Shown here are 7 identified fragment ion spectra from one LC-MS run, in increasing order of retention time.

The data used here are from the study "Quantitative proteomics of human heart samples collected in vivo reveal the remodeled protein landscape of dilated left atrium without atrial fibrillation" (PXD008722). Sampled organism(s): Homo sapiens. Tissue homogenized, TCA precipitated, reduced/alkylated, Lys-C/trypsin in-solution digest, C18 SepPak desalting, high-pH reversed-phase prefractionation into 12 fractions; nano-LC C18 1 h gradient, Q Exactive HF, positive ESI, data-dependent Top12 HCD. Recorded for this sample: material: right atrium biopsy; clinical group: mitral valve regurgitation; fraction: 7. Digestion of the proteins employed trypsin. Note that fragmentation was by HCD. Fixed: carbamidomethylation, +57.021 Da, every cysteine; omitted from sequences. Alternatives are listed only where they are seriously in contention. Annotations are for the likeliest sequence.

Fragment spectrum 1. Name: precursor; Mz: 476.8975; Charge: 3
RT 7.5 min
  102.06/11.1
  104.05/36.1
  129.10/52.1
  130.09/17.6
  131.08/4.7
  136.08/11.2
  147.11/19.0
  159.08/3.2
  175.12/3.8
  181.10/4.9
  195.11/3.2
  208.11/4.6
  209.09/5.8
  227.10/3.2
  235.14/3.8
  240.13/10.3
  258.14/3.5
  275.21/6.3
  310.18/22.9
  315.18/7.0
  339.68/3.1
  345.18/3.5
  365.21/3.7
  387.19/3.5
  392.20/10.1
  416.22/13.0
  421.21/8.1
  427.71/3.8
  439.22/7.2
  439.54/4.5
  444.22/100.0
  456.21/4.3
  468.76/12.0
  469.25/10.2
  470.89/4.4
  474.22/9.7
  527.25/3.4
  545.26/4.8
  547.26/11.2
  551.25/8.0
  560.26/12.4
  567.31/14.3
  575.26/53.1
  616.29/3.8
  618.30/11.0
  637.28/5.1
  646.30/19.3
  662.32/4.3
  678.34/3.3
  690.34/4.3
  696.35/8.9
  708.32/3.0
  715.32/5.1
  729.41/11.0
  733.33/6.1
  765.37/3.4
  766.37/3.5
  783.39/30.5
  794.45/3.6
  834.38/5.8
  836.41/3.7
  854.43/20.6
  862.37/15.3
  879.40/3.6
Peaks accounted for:
* 102.06 = E immonium
* 104.05 = M immonium
* 129.10 = y1-H2O
* 130.09 = y1-NH3
* 131.08 = internal-AS-CO
* 136.08 = Y immonium
* 147.11 = y1
* 159.08 = internal-AS
* 240.13 = internal-EK-H2O
* 258.14 = internal-EK
* 310.18 = y2
* 315.18 = b3
* 339.68 = y5-H2O(2+)
* 345.18 = internal-SEK
* 387.19 = internal-EKE
* 392.20 = y6(2+)
* 416.22 = a4
* 421.21 = y3-H2O
* 427.71 = y7(2+)
* 439.22 = y3
* 444.22 = b4
* 470.89 = p-H2O(3+)
* 474.22 = internal-SEKE
* 547.26 = a5
* 551.25 = b10-H2O(2+)
* 560.26 = b10(2+)
* 567.31 = y4
* 575.26 = b5
* 618.30 = a6
* 646.30 = b6
* 678.34 = y5-H2O
* 696.35 = y5
* 715.32 = b7-H2O
* 733.33 = b7
* 765.37 = y6-H2O
* 783.39 = y6
* 834.38 = a8
* 836.41 = y7-H2O
* 854.43 = y7
* 862.37 = b8
Candidate peptides:
1. RASEMASEKEYK	99%
Intensity explained: 83%

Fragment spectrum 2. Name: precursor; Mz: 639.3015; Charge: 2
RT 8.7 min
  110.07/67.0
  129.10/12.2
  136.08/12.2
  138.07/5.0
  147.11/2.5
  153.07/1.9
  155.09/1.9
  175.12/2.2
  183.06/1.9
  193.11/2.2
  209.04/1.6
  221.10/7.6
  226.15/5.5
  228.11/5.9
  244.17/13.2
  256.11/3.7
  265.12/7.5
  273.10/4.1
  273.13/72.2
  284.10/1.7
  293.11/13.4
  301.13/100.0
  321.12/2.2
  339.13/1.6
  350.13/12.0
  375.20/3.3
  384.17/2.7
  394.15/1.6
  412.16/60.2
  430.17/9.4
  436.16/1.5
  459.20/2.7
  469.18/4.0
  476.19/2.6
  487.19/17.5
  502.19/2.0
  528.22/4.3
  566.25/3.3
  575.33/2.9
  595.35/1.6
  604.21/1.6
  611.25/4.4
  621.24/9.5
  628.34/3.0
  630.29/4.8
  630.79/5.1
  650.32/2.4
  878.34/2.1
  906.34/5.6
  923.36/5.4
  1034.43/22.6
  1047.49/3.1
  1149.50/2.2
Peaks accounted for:
* 129.10 = y1-H2O
* 136.08 = Y immonium
* 147.11 = y1
* 226.15 = y2-H2O
* 244.17 = y2
* 566.25 = b9(2+)
* 630.29 = p-H2O(2+)
* 630.79 = p-NH3(2+)
* 878.34 = a7
* 906.34 = b7
* 1034.43 = b8
Candidate peptides:
1. (-17.03)-QCYERGEKPK	90%
Intensity explained: 16%

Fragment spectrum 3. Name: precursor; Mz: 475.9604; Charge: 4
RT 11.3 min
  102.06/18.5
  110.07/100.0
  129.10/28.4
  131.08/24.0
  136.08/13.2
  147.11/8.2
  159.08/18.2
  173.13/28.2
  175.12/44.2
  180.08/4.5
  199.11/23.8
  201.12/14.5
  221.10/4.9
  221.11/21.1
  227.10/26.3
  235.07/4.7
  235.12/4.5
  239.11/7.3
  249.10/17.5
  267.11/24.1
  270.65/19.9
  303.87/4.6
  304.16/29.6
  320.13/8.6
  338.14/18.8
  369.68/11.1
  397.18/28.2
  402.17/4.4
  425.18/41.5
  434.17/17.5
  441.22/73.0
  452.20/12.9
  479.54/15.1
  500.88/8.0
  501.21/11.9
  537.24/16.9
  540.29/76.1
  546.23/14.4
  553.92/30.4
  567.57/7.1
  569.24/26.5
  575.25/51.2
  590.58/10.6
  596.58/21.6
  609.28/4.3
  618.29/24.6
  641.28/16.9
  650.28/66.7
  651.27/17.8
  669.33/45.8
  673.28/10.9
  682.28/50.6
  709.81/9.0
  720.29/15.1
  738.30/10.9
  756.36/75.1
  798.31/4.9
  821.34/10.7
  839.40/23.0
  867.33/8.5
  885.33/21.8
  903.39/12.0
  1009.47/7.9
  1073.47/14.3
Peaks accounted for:
* 102.06 = E immonium
* 110.07 = H immonium
* 131.08 = internal-SA-CO
* 159.08 = internal-SA
* 173.13 = a2
* 175.12 = y1
* 199.11 = internal-PE-CO
* 201.12 = b2
* 221.11 = y3(2+)
* 227.10 = internal-PE
* 235.07 = internal-SM(+15.99)
* 235.12 = internal-HP
* 239.11 = internal-EH-CO
* 249.10 = internal-EH-H2O
* 267.11 = internal-EH
* 270.65 = y4(2+)
* 304.16 = y2
* 320.13 = internal-AEH-H2O
* 338.14 = internal-AEH
* 369.68 = y6-H2O(2+)
* 425.18 = internal-SAEH
* 441.22 = y3
* 452.20 = y7(2+)
* 500.88 = y12(3+)
* 501.21 = y12(3+) 13C
* 540.29 = y4
* 567.57 = y14(3+)
* 596.58 = y15(3+)
* 650.28 = y11-CH4SO(2+)
* 669.33 = y5
* 673.28 = y11-H2O(2+)
* 682.28 = y11(2+)
* 756.36 = y6
* 839.40 = y7-CH4SO
* 903.39 = y7
* 1073.47 = y9-CH4SO
Candidate peptides:
1. ISAEHPESM(+15.99)M(+15.99)SEVHER	99%
Intensity explained: 70%

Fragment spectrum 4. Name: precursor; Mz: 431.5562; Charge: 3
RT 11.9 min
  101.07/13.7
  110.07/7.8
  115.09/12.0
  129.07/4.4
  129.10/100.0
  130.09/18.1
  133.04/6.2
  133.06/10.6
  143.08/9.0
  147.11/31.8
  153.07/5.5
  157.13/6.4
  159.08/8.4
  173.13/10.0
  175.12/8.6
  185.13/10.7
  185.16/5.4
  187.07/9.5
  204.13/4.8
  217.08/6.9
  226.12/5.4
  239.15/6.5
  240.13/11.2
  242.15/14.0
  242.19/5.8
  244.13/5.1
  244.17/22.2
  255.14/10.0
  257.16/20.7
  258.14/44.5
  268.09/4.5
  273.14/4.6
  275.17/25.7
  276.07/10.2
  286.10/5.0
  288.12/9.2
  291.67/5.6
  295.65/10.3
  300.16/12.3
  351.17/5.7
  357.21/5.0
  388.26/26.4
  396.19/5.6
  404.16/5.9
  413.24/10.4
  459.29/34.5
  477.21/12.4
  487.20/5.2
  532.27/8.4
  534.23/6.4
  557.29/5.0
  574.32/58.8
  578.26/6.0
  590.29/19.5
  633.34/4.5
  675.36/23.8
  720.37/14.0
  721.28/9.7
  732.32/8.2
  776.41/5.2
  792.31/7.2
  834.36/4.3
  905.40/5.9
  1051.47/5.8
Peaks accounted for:
* 101.07 = Q immonium
* 129.10 = y1-H2O
* 130.09 = y1-NH3
* 133.04 = C(cam) immonium
* 147.11 = y1
* 242.19 = b2
* 257.16 = y2-H2O
* 258.14 = y2-NH3
* 275.17 = y2
* 288.12 = internal-TDA
* 300.16 = internal-DAL
* 351.17 = b6-H2O(2+)
* 357.21 = b3
* 388.26 = y3
* 404.16 = internal-KDC
* 459.29 = y4
* 557.29 = y5-NH3
* 574.32 = y5
* 590.29 = y10(2+)
* 675.36 = y6
* 776.41 = y7
* 834.36 = b7
* 905.40 = b8
* 1051.47 = y9
Candidate peptides:
1. IKDCTTDALQK	99%
Intensity explained: 60%

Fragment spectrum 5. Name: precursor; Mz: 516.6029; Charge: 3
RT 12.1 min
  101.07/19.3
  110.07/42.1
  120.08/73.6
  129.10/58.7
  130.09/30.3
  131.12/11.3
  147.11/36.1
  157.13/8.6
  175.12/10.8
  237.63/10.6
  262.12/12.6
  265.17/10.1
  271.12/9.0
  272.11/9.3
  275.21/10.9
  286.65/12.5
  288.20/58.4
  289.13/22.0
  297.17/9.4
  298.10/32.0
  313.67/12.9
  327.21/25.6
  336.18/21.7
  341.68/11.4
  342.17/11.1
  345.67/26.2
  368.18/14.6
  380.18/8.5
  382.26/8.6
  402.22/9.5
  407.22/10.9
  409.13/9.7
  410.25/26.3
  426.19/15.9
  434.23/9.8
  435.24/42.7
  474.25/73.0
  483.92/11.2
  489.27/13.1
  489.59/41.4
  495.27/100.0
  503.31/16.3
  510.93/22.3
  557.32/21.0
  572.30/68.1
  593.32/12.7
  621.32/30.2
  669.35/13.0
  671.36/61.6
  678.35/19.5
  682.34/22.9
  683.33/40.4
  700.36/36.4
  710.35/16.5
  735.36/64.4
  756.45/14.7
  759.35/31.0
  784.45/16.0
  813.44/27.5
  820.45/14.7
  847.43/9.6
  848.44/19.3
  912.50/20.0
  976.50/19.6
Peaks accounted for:
* 101.07 = Q immonium
* 110.07 = H immonium
* 120.08 = F immonium
* 129.10 = y1-H2O
* 130.09 = y1-NH3
* 147.11 = y1
* 237.63 = b4(2+)
* 262.12 = internal-FN
* 275.21 = y2
* 286.65 = y4(2+)
* 289.13 = internal-CK
* 298.10 = internal-HC
* 327.21 = b3
* 342.17 = y5-NH3(2+)
* 368.18 = b6(2+)
* 407.22 = y6(2+)
* 410.25 = b4-CH4SO
* 426.19 = internal-HCK
* 435.24 = y3
* 474.25 = b4
* 495.27 = p-CH4SO(3+)
* 510.93 = p-NH3(3+)
* 557.32 = b5-CH4SO
* 572.30 = y4
* 593.32 = a5
* 621.32 = b5
* 671.36 = b6-CH4SO
* 683.33 = y5-NH3
* 700.36 = y5
* 735.36 = b6
* 784.45 = b7-CH4SO
* 813.44 = y6
* 820.45 = a7
* 848.44 = b7
* 912.50 = b8-CH4SO
* 976.50 = b8
Candidate peptides:
1. RLGM(+15.99)FNIQHCKK	99%
Intensity explained: 72%

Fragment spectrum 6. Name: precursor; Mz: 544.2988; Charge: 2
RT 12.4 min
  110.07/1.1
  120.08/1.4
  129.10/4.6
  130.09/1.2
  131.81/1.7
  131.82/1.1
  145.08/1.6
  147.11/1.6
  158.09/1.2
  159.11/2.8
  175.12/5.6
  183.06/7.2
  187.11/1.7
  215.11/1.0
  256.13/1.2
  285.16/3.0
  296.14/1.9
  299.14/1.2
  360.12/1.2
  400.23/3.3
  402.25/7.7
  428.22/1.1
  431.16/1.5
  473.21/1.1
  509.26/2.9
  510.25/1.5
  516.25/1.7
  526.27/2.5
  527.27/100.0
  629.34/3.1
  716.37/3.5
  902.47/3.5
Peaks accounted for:
* 158.09 = y1-NH3
* 175.12 = y1
* 215.11 = y2-NH3
* 902.47 = y7
Candidate peptides:
1. KGIEEWIGR	90%
Intensity explained: 6%

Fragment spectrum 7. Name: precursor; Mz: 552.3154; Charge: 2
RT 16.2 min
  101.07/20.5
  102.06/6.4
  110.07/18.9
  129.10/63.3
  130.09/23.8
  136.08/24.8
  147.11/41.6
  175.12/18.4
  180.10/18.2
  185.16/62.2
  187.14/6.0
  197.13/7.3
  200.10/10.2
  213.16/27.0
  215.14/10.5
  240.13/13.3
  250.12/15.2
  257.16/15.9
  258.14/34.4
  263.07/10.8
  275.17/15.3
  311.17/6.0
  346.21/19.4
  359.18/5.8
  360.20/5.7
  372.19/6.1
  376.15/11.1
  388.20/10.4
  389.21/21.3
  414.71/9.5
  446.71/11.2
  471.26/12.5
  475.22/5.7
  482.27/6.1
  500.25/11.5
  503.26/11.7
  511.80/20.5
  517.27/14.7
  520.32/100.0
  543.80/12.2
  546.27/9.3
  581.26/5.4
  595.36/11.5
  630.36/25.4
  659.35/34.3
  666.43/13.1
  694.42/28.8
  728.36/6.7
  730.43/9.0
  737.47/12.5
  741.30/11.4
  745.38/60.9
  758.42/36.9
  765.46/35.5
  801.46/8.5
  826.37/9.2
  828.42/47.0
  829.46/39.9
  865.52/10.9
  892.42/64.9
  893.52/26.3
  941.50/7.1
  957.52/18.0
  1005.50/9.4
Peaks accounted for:
* 101.07 = Q immonium
* 102.06 = E immonium
* 129.10 = y1-H2O
* 130.09 = y1-NH3
* 147.11 = y1
* 257.16 = y2-H2O
* 258.14 = y2-NH3
* 275.17 = y2
* 346.21 = y3
* 482.27 = b4-CH4SO
* 503.26 = internal-M(+15.99)LEL
* 520.32 = p-CH4SO(2+)
* 543.80 = p-NH3(2+)
* 546.27 = b4
* 595.36 = b5-CH4SO
* 659.35 = b5
* 694.42 = b6-CH4SO
* 730.43 = a6
* 758.42 = b6
* 765.46 = b7-CH4SO
* 801.46 = a7
* 829.46 = b7
* 893.52 = b8-CH4SO
* 957.52 = b8
Candidate peptides:
1. RM(+15.99)LELVAQK	99%
Intensity explained: 48%
Likely also present: VLM(+15.99)DLQNQK (2+), giving b2 213.16, b3 360.20, y3 389.21, b4 475.22, y4 517.27, y5 630.36, y6 745.38, y7 892.42, y8 1005.50